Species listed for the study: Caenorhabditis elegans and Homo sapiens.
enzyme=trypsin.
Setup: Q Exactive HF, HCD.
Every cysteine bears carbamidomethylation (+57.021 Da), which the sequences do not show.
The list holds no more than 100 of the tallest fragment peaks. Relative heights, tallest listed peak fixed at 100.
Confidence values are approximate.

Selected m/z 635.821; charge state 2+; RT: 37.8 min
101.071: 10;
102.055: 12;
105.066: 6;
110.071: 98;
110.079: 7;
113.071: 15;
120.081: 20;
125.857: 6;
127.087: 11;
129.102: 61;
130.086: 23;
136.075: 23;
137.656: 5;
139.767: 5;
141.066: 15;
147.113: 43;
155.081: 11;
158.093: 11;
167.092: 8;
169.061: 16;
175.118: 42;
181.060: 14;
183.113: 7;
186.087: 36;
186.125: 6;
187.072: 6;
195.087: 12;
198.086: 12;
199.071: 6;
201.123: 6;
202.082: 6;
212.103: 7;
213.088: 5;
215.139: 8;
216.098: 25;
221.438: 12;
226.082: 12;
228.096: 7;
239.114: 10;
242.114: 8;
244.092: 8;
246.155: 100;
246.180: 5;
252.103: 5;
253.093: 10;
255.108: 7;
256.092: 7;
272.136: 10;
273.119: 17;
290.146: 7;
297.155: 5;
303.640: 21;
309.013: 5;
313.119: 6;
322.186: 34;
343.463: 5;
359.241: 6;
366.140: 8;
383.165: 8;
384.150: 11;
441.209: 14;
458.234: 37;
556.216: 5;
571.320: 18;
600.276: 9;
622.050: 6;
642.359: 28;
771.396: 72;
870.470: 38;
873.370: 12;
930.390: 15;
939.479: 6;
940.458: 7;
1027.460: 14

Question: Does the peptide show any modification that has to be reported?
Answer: Nope.

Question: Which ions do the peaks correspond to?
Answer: 101.071 -> Imm-Q | 102.055 -> Imm-E | 158.093 -> a2 | 169.061 -> b2-17 | 175.118 -> y1 | 186.087 -> b2 | 246.155 -> y2 | 255.108 -> b3-18 | 256.092 -> b3-17 | 273.119 -> b3 | 383.165 -> b4-18 | 384.150 -> b4-17 | 441.209 -> y4-17 | 458.234 -> y4 | 571.320 -> y5 | 642.359 -> y6 | 771.396 -> y7 | 870.470 -> y8

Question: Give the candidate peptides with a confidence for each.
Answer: ANSQVEALPDAR
Estimated confidence: firm

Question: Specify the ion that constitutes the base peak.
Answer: The ion y2 accounts for m/z 246.155: the last 2 residues (AR), charge 1+.

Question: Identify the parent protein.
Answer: Armadillo repeat-containing X-linked protein 4 (ARMCX4, Q5H9R4, Homo sapiens), residues 438 to 449.

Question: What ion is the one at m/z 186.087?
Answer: At m/z 186.087 the ion is b2, which denotes the first 2 residues (AN), charge 1+.

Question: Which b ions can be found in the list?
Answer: b2 and b3.